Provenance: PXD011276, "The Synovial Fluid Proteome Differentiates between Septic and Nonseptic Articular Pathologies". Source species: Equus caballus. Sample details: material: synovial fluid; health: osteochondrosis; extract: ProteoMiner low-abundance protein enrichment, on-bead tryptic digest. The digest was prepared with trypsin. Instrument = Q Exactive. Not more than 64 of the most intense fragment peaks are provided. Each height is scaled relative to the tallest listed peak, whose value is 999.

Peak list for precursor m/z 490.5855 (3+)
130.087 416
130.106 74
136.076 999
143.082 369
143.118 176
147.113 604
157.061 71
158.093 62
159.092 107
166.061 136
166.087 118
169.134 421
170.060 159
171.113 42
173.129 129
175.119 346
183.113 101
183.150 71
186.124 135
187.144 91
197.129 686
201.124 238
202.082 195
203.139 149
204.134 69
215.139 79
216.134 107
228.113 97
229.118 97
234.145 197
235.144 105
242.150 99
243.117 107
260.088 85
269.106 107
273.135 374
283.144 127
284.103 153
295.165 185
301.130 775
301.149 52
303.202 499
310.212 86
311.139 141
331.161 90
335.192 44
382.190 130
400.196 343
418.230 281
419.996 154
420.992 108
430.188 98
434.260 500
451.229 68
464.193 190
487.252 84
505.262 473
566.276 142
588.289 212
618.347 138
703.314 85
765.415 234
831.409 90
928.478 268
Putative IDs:
* AAVYHYFISDGVK | 0.99
Formula: C70H100N16O19
Precursor mass error: -0.3 ppm
Intensity explained: 39%
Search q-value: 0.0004
From protein: Complement C3 (C3, A0A9L0RG95)
Position in protein: 987-999
Organism: Equus caballus
Measured neutral mass: 1468.735 Da
Assignments:
y1-NH3: 130.087
imm(Y): 136.076
b2: 143.082
y1: 147.113
b3: 242.150
int. SDG: 260.088
y3: 303.202
int. VYH: 400.196
y4: 418.230
int. YHY: 464.193
y5-H2O: 487.252
y5: 505.262
y6: 618.347
y7: 765.415
y8: 928.478